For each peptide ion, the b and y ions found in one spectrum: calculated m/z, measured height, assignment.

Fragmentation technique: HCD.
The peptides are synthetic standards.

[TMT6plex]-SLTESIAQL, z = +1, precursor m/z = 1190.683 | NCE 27
317.20 7 b1
430.29 15 b2
444.28 1 y4
531.33 18 b3
660.38 45 b4
747.41 54 b5
860.49 100 b6
931.53 97 b7
1059.59 89 b8

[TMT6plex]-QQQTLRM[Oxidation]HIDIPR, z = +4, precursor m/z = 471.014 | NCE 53
175.12 100 y1
193.13 2 y3++
272.17 68 y2
358.23 77 b1
385.26 71 y3
486.29 32 b2
492.79 17 b6++
500.28 28 y4
566.31 1 b7++
613.37 8 y5
614.35 12 b3
698.38 4 y11++
715.39 10 b4
750.43 3 y6
828.48 8 b5

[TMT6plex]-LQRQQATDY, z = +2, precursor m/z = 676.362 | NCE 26
182.08 3 y1
297.11 4 y2
343.25 4 b1
378.24 2 b4++
398.16 2 y3
442.27 4 b5++
469.19 2 y4
471.31 2 b2
477.79 3 b6++
528.31 11 b7++
585.83 100 b8++
755.47 2 b4
954.57 2 b6
1009.47 4 y8

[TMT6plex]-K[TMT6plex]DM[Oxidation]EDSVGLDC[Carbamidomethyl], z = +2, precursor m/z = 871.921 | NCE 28
179.05 13 y1
294.08 24 y2
407.16 4 y3
464.18 8 y4
547.28 47 b5++
563.25 3 y5
587.43 4 b1
590.80 11 b6++
640.33 29 b7++
650.28 8 y6
668.84 29 b8++
702.46 13 b2
725.39 45 b9++
782.90 100 b10++
1041.39 2 y9
1093.56 6 b5
1180.59 2 b6
1279.66 4 b7
1336.68 3 b8
1449.77 2 b9

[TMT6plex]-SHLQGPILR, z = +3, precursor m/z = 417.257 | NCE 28
175.12 10 y1
227.63 19 b2++
249.67 9 y4++
278.18 2 y5++
284.18 12 b3++
288.20 8 y2
317.20 6 b1
342.21 2 y6++
348.21 36 b4++
376.72 14 b5++
398.76 4 y7++
401.29 4 y3
425.24 3 b6++
454.26 100 b2
467.29 1 y8++
481.78 5 b7++
498.34 21 y4
538.33 3 b8++
555.36 76 y5
567.35 27 b3
683.42 32 y6
695.40 3 b4
752.43 2 b5
796.50 3 y7

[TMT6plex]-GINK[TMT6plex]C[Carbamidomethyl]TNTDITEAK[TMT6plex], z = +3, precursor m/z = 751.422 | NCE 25
287.19 1 b1
339.21 1 y4++
376.28 9 y1
400.28 4 b2
436.29 5 b4++
447.31 23 y2
514.32 2 b3
516.31 5 b5++
566.83 7 b6++
576.36 10 y3
623.85 12 b7++
674.38 14 b8++
677.40 26 y4
731.89 100 b9++
788.43 36 b10++
790.49 39 y5
838.96 19 b11++
869.97 2 y11++
903.48 30 b12++
905.51 7 y6
927.00 6 y12++
939.00 11 b13++
983.54 2 y13++
1006.56 5 y7
1120.60 3 y8
1221.65 2 y9

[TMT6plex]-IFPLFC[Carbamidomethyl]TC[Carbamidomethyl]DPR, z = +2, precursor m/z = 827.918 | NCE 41
175.12 32 y1
272.17 100 y2
343.25 35 b1
490.32 14 b2
587.38 2 b3
700.46 5 b4
847.53 2 b5
1165.51 1 y9

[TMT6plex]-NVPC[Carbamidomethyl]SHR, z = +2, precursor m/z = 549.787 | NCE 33
175.12 100 y1
312.18 8 y2
344.21 44 b1
399.21 6 y3
443.28 65 b2
462.73 13 b6++
656.29 67 y5
700.36 9 b4
755.36 16 y6
787.40 16 b5
924.46 35 b6

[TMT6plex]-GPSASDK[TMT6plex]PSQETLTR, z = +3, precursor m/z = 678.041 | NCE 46
175.12 96 y1
276.17 16 y2
287.19 57 b1
384.24 4 b2
389.25 13 y3
471.28 28 b3
490.30 42 y4
542.31 30 b4
551.32 43 b7++
599.85 2 b8++
619.34 10 y5
629.35 22 b5
643.36 9 b9++
644.87 19 y9++
702.39 1 y10++
707.39 12 b10++
744.37 100 b6
745.90 1 y11++
747.40 9 y6
771.91 10 b11++
781.42 1 y12++
822.44 2 b12++
834.43 12 y7
873.47 7 y14++
929.50 6 b14++
931.48 41 y8
1288.74 3 y9
1490.80 1 y11

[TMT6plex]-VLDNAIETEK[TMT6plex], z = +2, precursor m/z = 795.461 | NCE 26
329.24 36 b1
376.28 35 y1
442.32 19 b2
505.32 11 y2
557.35 100 b3
606.37 21 y3
671.39 7 b4
735.41 29 y4
742.43 27 b5
848.49 19 y5
855.51 21 b6
919.53 13 y6
984.56 22 b7
1033.57 89 y7
1148.60 21 y8
1214.65 21 b9
1261.68 32 y9

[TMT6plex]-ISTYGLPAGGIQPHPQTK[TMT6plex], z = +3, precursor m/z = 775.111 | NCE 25
343.25 9 b1
351.72 14 y4++
376.28 14 y1
420.25 5 y5++
468.78 64 y6++
477.32 5 y2
532.81 9 y7++
617.86 5 y9++
646.37 5 y10++
694.40 9 b4
702.43 100 y4
730.41 41 y12++
751.42 14 b5
811.45 55 b14++
815.47 9 y14++
839.49 5 y5
864.50 59 b6
936.55 41 y6
991.04 14 y17++
1032.59 5 b8
1146.64 14 b10
1259.72 14 b11
1387.78 27 b12

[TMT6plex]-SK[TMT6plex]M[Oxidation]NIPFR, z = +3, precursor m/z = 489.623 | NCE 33
175.12 100 y1
317.20 6 b1
337.73 14 b2++
411.25 8 b3++
419.24 19 y3
524.81 39 b5++
532.32 3 y4
646.37 6 y5
646.88 11 b7++

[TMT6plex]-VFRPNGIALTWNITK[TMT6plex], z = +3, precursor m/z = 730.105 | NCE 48
316.71 5 b3++
329.24 57 b1
365.23 4 b4++
376.28 79 y1
422.26 5 b5++
450.77 28 b6++
476.31 33 b2
477.32 100 y2
507.31 21 b7++
542.83 34 b8++
590.41 42 y3
599.37 13 b9++
632.41 14 b3
649.89 12 b10++
704.45 23 y4
729.46 3 b4
799.95 4 b12++
843.50 2 b5
856.50 4 b13++
890.53 4 y5
900.53 10 b6
1013.61 10 b7
1084.65 12 b8
1298.78 4 b10

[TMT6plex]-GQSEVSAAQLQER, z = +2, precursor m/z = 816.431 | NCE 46
175.12 95 y1
287.19 47 b1
304.16 12 y2
415.25 39 b2
432.22 8 y3
502.28 31 b3
545.30 8 y4
631.32 100 b4
673.36 5 y5
730.39 31 b5
744.40 5 y6
815.44 5 y7
817.43 38 b6
888.46 22 b7
902.47 5 y8
959.50 13 b8
1001.54 4 y9
1087.56 4 b9
1130.58 1 y10
1217.61 1 y11